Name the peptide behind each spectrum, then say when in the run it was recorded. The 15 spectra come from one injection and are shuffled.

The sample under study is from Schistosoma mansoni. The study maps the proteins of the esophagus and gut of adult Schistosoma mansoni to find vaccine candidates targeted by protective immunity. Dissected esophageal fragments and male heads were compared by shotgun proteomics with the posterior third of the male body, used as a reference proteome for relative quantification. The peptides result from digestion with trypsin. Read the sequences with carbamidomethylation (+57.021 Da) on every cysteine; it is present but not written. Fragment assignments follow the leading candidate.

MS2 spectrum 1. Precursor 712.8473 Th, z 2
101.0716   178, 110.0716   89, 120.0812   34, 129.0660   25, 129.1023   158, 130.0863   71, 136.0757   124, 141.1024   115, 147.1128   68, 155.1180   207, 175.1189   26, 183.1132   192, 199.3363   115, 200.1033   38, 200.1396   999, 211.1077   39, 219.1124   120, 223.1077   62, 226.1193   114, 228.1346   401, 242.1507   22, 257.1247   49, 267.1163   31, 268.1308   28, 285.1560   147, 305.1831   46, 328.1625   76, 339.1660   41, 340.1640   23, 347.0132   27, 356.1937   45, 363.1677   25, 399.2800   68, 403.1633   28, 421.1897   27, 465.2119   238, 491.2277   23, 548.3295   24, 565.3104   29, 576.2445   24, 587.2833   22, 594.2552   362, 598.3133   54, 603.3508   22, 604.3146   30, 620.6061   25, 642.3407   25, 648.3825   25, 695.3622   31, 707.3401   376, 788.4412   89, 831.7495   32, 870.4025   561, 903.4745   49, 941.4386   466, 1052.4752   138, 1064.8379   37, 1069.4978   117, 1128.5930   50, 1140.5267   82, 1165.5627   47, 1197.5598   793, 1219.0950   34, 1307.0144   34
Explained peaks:
ion	m/z
a2	200.1396
y11	1197.5598
y7	870.4025
y8	941.4386
b2	228.1346
y6	707.3401
y5	594.2552
y4	465.2119
immonium Q	101.0716
y1-H2O	129.1023
b3	285.1560
y9-NH3	1052.4752
immonium Y	136.0757
y9	1069.4978
y10	1140.5267
GAQA internal	328.1625
y1-NH3	130.0863
y1	147.1128
GAQ internal	257.1247
y3	305.1831
b4	356.1937
b4-NH3	339.1660
b2-NH3	211.1077
AQ internal	200.1033
b3-NH3	268.1308
IEC internal	403.1633
GA internal	129.0660
QAY internal	363.1677
y5-H2O	576.2445
IGA internal	242.1507
Assignment: NIGAQAYIECSAK, probability 99%
RT: 38.6 min

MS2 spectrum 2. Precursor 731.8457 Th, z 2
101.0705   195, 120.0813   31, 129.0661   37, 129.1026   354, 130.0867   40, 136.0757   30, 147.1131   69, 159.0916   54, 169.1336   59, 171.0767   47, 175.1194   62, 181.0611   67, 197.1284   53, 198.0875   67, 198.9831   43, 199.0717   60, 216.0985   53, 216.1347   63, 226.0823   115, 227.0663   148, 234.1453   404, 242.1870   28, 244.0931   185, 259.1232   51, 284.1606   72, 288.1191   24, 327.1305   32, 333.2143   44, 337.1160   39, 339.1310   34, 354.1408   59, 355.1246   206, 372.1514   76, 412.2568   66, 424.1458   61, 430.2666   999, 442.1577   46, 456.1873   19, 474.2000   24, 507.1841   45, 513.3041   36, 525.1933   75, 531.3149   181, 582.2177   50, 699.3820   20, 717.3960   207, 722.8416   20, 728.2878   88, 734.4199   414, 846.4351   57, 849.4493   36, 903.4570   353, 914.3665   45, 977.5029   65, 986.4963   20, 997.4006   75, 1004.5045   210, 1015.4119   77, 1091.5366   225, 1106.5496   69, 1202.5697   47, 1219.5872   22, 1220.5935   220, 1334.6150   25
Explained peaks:
ion	m/z
y4	430.2666
y2	234.1453
y1-H2O	129.1026
y8	903.4570
y10	1091.5366
y9	1004.5045
y6	717.3960
b3-NH3	355.1246
a1	101.0705
b2	244.0931
y5	531.3149
b2-NH3	227.0663
b2-H2O	226.0823
b7-H2O	728.2878
b9-H2O	1015.4119
b3	372.1514
PVS internal	284.1606
y1	147.1131
y4-H2O	412.2568
y2-H2O	216.1347
PV-CO internal	169.1336
b3-H2O	354.1408
y7	846.4351
immonium W	159.0916
a2	216.0985
PV internal	197.1284
y11-NH3	1202.5697
b4-NH3	442.1577
b8-H2O	914.3665
y3	333.2143
y1-NH3	130.0867
y5-H2O	513.3041
y12	1334.6150
TGEW internal	474.2000
TGE internal	288.1191
y11	1219.5872
y9-H2O	986.4963
precursor-H2O²⁺	722.8416
y6-H2O	699.3820
Assignment: QDQSTGEWTPVSK, probability 99%
RT: 34.9 min

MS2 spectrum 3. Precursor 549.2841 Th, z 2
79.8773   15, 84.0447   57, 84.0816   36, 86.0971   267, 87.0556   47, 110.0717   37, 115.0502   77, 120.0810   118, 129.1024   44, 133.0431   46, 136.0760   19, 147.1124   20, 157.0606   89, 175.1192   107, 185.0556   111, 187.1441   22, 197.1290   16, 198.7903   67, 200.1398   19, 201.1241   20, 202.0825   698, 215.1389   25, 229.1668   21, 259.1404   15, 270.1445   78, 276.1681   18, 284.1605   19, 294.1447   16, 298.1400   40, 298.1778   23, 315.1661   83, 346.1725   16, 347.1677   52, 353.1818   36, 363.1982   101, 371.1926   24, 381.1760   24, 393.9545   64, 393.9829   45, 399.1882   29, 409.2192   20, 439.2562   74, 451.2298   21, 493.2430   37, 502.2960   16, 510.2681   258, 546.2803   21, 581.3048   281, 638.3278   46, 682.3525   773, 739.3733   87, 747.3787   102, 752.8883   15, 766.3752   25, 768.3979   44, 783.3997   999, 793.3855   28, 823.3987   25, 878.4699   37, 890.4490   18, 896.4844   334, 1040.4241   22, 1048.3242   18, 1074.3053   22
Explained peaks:
ion	m/z
y7	783.3997
y6	682.3525
b2	202.0825
y8	896.4844
y5	581.3048
immonium L/I	86.0971
y4	510.2681
immonium F	120.0810
b2-NH3	185.0556
y1	175.1192
y3	363.1982
b3	315.1661
immonium N	87.0556
b3-NH3	298.1400
y4-NH3	493.2430
y8-H2O	878.4699
b4-NH3	399.1882
LT internal	215.1389
y7-NH3	766.3752
LT-CO internal	187.1441
y2	276.1681
LT-H2O internal	197.1290
y3-NH3	346.1725
y2-NH3	259.1404
Assignment: SNLTTAFSTR, probability 99%
RT: 37.9 min

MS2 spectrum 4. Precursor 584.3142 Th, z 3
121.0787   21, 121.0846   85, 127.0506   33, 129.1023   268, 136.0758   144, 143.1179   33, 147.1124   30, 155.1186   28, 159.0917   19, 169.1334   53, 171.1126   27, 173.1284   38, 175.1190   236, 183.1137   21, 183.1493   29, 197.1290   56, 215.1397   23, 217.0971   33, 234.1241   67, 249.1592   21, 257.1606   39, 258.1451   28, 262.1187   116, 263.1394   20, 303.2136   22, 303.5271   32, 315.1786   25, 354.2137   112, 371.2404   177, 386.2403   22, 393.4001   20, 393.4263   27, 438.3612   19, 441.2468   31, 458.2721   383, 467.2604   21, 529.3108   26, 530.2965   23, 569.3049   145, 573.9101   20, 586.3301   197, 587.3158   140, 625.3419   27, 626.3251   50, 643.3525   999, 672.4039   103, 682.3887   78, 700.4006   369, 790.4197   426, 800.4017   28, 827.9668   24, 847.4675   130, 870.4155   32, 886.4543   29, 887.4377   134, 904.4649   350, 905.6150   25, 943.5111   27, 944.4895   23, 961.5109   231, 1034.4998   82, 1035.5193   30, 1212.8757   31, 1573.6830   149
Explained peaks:
ion	m/z
y6	643.3525
y7	790.4197
y4	458.2721
b8	700.4006
y8	904.4649
y1	175.1190
b10	961.5109
y5	586.3301
y3	371.2404
b7-H2O	569.3049
b7	587.3158
y8-NH3	887.4377
b9	847.4675
FN internal	262.1187
y3-NH3	354.2137
a8	672.4039
y9-NH3	1034.4998
b8-H2O	682.3887
FN-CO internal	234.1241
PV internal	197.1290
PV-CO internal	169.1334
y6-NH3	626.3251
y2-NH3	257.1606
GL-CO internal	143.1179
y4-NH3	441.2468
y8-H2O	886.4543
SGL internal	258.1451
y6-H2O	625.3419
GL internal	171.1126
b10-NH3	944.4895
b6	530.2965
b4	386.2403
Assignment: KSGLGSGLFNFGQSPVR, probability 99%
RT: 54.9 min

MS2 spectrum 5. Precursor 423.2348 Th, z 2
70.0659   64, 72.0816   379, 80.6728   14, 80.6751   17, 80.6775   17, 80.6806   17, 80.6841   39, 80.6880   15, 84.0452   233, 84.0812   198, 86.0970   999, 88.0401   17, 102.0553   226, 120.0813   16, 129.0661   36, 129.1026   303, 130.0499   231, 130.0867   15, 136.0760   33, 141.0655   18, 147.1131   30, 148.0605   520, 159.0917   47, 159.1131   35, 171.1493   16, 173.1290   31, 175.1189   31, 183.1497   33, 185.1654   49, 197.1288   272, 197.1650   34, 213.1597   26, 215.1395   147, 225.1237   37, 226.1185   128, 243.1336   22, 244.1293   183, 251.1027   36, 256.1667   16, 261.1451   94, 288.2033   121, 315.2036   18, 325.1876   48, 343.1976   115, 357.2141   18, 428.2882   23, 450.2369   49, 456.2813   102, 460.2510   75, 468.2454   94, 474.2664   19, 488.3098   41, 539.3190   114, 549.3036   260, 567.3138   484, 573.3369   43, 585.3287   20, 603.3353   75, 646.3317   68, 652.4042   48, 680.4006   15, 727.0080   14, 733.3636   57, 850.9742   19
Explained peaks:
ion	m/z
immonium L/I	86.0970
y1	148.0605
b5-H2O	567.3138
immonium V	72.0816
immonium E-H2O	84.0452
y1-H2O	130.0499
a1	102.0553
immonium K-NH3	84.0812
DK internal	244.1293
a2	215.1395
DKV internal	343.1976
LDKV internal	456.2813
b4-H2O	468.2454
y2	261.1451
y5	603.3353
VL-CO internal	185.1654
y4	488.3098
b2-H2O	225.1237
VL internal	213.1597
b2	243.1336
b5	585.3287
LDK internal	357.2141
immonium D	88.0401
b6-H2O	680.4006
Assignment: ELDKVLE, probability 95%
RT: 36.5 min

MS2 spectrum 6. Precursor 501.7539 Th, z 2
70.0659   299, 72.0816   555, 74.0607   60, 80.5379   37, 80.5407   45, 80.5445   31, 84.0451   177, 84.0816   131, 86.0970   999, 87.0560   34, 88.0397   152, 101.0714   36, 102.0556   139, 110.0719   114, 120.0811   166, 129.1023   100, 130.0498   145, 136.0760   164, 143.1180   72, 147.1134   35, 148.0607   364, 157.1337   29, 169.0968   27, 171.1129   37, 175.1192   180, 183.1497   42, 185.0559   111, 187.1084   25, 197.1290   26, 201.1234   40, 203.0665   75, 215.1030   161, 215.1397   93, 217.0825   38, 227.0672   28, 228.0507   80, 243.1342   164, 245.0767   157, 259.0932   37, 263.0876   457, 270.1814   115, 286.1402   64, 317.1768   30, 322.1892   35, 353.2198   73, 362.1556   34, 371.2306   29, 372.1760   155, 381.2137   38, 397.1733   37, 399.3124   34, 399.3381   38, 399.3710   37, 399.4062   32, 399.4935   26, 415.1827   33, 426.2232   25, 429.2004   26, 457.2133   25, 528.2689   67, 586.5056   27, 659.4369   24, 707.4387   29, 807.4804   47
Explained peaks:
ion	m/z
immonium L/I	86.0970
immonium V	72.0816
y2	263.0876
y1	148.0607
immonium E-H2O	84.0451
b2	243.1342
VD internal	215.1030
y2-H2O	245.0767
b3	372.1760
immonium D	88.0397
y1-H2O	130.0498
immonium E	102.0556
VGI internal	270.1814
a2	215.1397
GI-CO internal	143.1180
b5	528.2689
EVG internal	286.1402
EE internal	259.0932
GI internal	171.1129
y3	362.1556
EEVG internal	415.1827
VD-CO internal	187.1084
Assignment: LEEVGIVDE, probability 99%
RT: 50.4 min

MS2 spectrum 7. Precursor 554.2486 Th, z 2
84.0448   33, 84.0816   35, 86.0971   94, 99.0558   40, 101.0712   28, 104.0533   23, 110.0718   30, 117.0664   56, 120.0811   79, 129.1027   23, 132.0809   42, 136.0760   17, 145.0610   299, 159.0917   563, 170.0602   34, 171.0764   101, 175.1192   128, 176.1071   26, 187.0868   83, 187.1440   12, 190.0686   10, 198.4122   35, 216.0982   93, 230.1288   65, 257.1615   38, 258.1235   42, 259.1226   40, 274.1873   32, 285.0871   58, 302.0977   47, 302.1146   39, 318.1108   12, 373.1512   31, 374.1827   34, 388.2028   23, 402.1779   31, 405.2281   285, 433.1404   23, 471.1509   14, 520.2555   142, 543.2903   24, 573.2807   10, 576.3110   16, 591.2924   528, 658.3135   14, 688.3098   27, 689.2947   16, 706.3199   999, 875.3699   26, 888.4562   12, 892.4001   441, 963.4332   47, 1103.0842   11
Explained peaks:
ion	m/z
y6	706.3199
immonium W	159.0917
y5	591.2924
y7	892.4001
b2	145.0610
y3	405.2281
y4	520.2555
y1	175.1192
b3	216.0982
AW-CO internal	230.1288
a2	117.0664
DAD internal	302.0977
y8	963.4332
AW internal	258.1235
WD internal	302.1146
y2-NH3	257.1615
a4	374.1827
y2	274.1873
b4	402.1779
AWD internal	373.1512
y6-H2O	688.3098
y7-NH3	875.3699
immonium M	104.0533
DADM internal	433.1404
y3-NH3	388.2028
y6-NH3	689.2947
ADM internal	318.1108
y5-H2O	573.2807
Assignment: SGAWDADMVR, probability 99%
RT: 41.9 min

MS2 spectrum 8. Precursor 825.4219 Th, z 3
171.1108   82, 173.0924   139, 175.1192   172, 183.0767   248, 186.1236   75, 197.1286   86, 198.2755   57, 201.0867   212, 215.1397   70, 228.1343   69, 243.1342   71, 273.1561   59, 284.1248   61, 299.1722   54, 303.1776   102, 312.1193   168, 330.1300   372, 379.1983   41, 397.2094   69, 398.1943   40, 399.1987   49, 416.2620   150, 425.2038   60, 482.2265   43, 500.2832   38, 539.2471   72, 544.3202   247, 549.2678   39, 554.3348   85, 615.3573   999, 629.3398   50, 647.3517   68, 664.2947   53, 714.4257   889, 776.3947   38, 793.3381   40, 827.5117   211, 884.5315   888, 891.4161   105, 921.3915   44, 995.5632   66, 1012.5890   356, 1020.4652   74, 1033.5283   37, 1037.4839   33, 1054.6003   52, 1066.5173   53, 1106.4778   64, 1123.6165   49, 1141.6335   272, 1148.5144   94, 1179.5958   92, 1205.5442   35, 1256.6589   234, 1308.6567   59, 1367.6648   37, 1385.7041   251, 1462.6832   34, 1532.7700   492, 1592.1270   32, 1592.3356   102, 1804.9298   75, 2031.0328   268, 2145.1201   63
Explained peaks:
ion	m/z
y5	615.3573
y6	714.4257
y8	884.5315
y13	1532.7700
b3	330.1300
y9	1012.5890
y10	1141.6335
y12	1385.7041
b2-H2O	183.0767
y4	544.3202
y11	1256.6589
b2	201.0867
y7	827.5117
y1	175.1192
b3-H2O	312.1193
y3	416.2620
a2	173.0924
y2	303.1776
GK internal	186.1236
y16	1804.9298
b6-H2O	539.2471
EI internal	243.1342
EI-CO internal	215.1397
IGG internal	228.1343
y9-NH3	995.5632
y20	2145.1201
b4-H2O	425.2038
SGK internal	273.1561
QGL internal	299.1722
y10-H2O	1123.6165
b5-H2O	482.2265
b14	1462.6832
Assignment: EAEIGGLSGKFEDEQGLVAQLQR, probability 99%
RT: 58.8 min

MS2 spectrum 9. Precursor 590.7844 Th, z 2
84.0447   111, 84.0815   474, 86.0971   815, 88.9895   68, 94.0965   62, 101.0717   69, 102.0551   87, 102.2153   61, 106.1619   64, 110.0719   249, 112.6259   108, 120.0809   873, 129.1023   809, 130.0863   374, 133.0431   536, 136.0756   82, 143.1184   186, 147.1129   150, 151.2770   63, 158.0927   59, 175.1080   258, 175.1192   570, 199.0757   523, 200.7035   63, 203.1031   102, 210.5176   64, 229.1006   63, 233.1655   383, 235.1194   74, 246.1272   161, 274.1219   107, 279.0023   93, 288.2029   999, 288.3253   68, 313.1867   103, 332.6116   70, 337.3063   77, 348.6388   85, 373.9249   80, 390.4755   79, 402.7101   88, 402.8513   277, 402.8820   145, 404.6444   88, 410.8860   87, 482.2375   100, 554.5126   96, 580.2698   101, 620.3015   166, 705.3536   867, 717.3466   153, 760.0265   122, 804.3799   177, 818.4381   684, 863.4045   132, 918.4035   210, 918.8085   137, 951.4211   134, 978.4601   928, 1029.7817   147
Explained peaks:
ion	m/z
y2	288.2029
y8	978.4601
y6	705.3536
immonium L/I	86.0971
y7	818.4381
y1	175.1192
immonium C(cam)	133.0431
a2	175.1080
b2	203.1031
y1-NH3	158.0927
Assignment: TTCLNSTDIR, probability 99%
RT: 28.9 min

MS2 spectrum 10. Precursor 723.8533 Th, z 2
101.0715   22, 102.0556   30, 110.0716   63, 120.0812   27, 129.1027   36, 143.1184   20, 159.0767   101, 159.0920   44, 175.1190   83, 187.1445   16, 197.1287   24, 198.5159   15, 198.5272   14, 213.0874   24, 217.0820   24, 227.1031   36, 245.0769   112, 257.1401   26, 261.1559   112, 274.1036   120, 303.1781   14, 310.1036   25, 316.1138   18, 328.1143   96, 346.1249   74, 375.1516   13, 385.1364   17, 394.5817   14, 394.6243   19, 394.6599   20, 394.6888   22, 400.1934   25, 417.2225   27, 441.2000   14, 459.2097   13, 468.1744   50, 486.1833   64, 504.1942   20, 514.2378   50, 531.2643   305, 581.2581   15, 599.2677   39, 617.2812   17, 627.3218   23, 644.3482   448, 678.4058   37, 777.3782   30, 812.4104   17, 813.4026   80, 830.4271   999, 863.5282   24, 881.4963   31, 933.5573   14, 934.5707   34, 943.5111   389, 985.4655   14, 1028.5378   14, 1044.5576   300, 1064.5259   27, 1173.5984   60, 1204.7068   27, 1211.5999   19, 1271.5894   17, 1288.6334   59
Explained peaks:
ion	m/z
y6	830.4271
y5	644.3482
y7	943.5111
y4	531.2643
y8	1044.5576
b3	274.1036
DE internal	245.0769
b2	159.0767
DET-H2O internal	328.1143
y1	175.1190
y6-NH3	813.4026
DET internal	346.1249
b5-H2O	486.1833
y9	1173.5984
y10	1288.6334
y4-NH3	514.2378
immonium W	159.0920
b6-H2O	599.2677
immonium E	102.0556
y3	417.2225
y3-NH3	400.1934
DE-CO internal	217.0820
y5-NH3	627.3218
immonium Q	101.0715
b5	504.1942
ADE internal	316.1138
b6	617.2812
b4-H2O	385.1364
y2	303.1781
DETL internal	459.2097
Assignment: SADETLWLNNQR, probability 99%
RT: 46.1 min

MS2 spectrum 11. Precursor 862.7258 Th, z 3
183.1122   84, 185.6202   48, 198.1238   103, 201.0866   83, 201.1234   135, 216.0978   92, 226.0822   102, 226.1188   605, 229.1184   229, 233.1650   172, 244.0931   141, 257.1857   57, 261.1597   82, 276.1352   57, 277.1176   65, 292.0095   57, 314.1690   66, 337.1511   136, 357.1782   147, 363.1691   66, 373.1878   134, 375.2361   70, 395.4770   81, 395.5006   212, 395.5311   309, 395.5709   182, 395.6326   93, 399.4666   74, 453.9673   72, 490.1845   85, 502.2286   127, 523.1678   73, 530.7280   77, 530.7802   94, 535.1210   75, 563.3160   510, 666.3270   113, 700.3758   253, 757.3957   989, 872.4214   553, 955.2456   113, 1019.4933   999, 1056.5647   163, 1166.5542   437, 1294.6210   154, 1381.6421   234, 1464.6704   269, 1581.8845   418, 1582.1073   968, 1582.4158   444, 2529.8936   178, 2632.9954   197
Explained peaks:
ion	m/z
y9	1019.4933
y7	757.3957
QP internal	226.1188
y8	872.4214
y5	563.3160
y10	1166.5542
y6	700.3758
y12	1381.6421
b2	229.1184
y11	1294.6210
b3	357.1782
DQ internal	244.0931
a2	201.1234
PQF internal	373.1878
PQFE internal	502.2286
QP-CO internal	198.1238
SQ internal	216.0978
EA internal	201.0866
y3	375.2361
SQF internal	363.1691
FE internal	277.1176
QF internal	276.1352
Assignment: LDQPQFEAEM[+15.9949]SQFFDGHSTTVR, probability 99%
RT: 52.2 min

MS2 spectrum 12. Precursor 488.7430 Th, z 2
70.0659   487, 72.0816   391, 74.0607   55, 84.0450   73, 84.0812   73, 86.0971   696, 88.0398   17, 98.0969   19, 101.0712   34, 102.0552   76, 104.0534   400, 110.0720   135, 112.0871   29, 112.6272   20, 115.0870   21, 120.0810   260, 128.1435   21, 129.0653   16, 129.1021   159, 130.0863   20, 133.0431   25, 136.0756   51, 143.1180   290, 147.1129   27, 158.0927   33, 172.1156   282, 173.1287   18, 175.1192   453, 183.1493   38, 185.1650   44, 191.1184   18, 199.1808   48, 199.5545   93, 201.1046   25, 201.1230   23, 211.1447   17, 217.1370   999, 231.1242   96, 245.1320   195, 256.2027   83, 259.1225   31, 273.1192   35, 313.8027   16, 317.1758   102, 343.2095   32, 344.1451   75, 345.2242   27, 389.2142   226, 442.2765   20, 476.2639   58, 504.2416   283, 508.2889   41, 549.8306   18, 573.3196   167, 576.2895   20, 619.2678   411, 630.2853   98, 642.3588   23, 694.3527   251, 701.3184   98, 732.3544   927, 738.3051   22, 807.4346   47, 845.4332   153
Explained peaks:
ion	m/z
a2	217.1370
y6	732.3544
immonium L/I	86.0971
y1	175.1192
y5	619.2678
immonium M	104.0534
immonium V	72.0816
y4	504.2416
y3	389.2142
b2	245.1320
y7	845.4332
LDD internal	344.1451
y2-NH3	273.1192
y1-NH3	158.0927
immonium R-NH3	112.0871
immonium D	88.0398
Assignment: MLLDDVDR, probability 99%
RT: 44.7 min

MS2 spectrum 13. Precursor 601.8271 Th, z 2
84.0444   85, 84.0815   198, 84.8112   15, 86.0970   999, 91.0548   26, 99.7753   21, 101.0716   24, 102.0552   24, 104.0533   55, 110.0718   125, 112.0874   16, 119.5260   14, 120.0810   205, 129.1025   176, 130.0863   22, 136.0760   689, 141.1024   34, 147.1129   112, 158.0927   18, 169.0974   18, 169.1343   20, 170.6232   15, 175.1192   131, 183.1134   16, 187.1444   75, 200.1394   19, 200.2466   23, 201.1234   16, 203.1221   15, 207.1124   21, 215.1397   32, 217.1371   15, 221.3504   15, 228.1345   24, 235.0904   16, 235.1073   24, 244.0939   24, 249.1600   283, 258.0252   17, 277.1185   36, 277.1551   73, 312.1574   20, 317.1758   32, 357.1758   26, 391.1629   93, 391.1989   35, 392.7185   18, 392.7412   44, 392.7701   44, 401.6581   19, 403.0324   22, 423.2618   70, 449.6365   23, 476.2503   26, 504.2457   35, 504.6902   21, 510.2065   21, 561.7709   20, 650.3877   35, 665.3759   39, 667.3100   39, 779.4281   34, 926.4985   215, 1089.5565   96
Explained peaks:
ion	m/z
immonium L/I	86.0970
immonium Y	136.0760
a2	249.1600
y7	926.4985
immonium F	120.0810
immonium K-NH3	84.0815
y1-H2O	129.1025
y1	147.1129
y8	1089.5565
FEN internal	391.1629
immonium E-H2O	84.0444
b2	277.1551
y3	423.2618
b5	667.3100
FE internal	277.1185
y5	650.3877
NLY internal	391.1989
FENL internal	504.2457
y6	779.4281
ENL internal	357.1758
NL internal	228.1345
immonium E	102.0552
EN internal	244.0939
y1-NH3	130.0863
NL-CO internal	200.1394
Assignment: IYFENLYLK, probability 99%
RT: 60.6 min

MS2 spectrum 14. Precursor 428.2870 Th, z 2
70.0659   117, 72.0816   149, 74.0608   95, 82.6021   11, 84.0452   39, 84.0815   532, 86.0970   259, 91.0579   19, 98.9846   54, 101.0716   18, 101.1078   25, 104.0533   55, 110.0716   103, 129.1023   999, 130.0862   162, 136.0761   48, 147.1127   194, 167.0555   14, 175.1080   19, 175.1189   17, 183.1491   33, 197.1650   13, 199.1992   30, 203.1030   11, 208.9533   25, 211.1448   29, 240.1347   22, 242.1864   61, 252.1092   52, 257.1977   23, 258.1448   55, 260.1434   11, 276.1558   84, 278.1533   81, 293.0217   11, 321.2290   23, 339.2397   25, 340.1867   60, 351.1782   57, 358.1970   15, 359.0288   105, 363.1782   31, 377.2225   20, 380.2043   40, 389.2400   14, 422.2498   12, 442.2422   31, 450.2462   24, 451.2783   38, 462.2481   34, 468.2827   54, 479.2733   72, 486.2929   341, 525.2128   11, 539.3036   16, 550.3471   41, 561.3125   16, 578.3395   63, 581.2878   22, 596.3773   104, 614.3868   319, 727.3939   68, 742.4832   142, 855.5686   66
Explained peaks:
ion	m/z
y1-H2O	129.1023
immonium K-NH3	84.0815
y4	486.2929
y5	614.3868
immonium L/I	86.0970
y1	147.1127
y1-NH3	130.0862
y6	742.4832
immonium P	70.0659
y5-H2O	596.3773
y2	276.1558
precursor	855.5686
b2	242.1864
PIE internal	340.1867
y2-H2O	258.1448
y4-H2O	468.2827
immonium E-H2O	84.0452
immonium K	101.1078
KPI internal	339.2397
y3	389.2400
Assignment: LKKPIEK, probability 99%
RT: 15.3 min

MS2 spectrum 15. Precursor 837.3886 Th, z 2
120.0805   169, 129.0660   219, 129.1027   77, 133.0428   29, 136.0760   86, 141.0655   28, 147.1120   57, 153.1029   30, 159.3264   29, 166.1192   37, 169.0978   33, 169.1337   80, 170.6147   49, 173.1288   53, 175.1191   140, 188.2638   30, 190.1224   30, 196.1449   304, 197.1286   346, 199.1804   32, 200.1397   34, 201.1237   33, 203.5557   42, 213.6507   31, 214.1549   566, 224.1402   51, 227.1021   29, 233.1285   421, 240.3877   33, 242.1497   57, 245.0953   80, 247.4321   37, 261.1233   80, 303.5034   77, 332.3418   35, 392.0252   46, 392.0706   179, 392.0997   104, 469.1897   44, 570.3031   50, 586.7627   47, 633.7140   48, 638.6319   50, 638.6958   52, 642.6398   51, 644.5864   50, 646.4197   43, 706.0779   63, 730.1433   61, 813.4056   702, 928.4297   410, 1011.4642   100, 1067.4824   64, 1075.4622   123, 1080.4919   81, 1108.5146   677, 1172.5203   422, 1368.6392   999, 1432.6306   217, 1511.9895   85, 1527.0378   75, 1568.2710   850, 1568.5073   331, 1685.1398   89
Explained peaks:
ion	m/z
y11-CH4SO	1368.6392
y6	813.4056
y9-CH4SO	1108.5146
a2	214.1549
y9	1172.5203
y7	928.4297
y11	1432.6306
immonium F	120.0805
y1	175.1191
y8	1075.4622
y8-CH4SO	1011.4642
immonium Y	136.0760
b2	242.1497
b2-H2O	224.1402
y4	570.3031
y9²⁺	586.7627
Assignment: QIPYPM[+15.9949]DGWFFTR, probability 90%
RT: 67.8 min